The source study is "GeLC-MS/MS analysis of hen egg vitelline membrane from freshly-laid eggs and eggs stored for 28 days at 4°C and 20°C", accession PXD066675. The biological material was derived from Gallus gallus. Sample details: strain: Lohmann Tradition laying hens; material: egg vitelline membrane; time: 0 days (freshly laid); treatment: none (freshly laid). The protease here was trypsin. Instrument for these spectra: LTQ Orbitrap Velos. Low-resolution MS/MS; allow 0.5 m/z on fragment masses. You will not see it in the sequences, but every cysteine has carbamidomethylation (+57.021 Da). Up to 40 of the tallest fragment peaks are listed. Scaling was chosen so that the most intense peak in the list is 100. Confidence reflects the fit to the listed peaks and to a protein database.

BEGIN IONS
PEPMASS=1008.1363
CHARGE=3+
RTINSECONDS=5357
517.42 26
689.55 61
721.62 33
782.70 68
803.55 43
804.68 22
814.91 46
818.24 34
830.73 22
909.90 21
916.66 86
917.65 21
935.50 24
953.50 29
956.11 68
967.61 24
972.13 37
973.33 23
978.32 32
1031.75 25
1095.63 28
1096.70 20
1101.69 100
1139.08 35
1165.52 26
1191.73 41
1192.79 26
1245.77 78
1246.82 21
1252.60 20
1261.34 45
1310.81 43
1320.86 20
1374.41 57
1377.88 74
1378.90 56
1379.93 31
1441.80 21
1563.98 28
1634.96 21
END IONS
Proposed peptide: QFGAECKYQFQ[Deamidated]AWGECDLNTALKTR (prob. 65%) or QFGAECKYQ[Deamidated]FQAWGECDLNTALKTR (prob. 10%) or QFGAECKYQFQAWGECDLN[Deamidated]TALKTR (prob. 5%) or QFGAECKYQFQAWGECDLNTALKTR isolated at M+1 (prob. 5%)
Protein: Pleiotrophin (PTN, P32760)
Position in protein: 92-116
Neutral mass: 3021.387 Da
Assigned peaks (top candidate):
1101.69: y18 2+
916.66: y8
1245.77: y20 2+
1377.88: y12
782.70: y13 2+
956.11: y16 2+
689.55: y6
1374.41: y23 2+ or b23 2+
1378.90: y12 13C
803.55: y7
1191.73: y10
818.24: y14 2+
721.62: b12-H2O 2+
1563.98: y13
1095.63: b9-NH3
1165.52: y19 2+
1192.79: y10 13C
517.42: y4
1031.75: y9
804.68: y7 13C
1441.80: b12-H2O
917.65: y8 13C
1634.96: y14
1096.70: b9-NH3 13C
1320.86: y11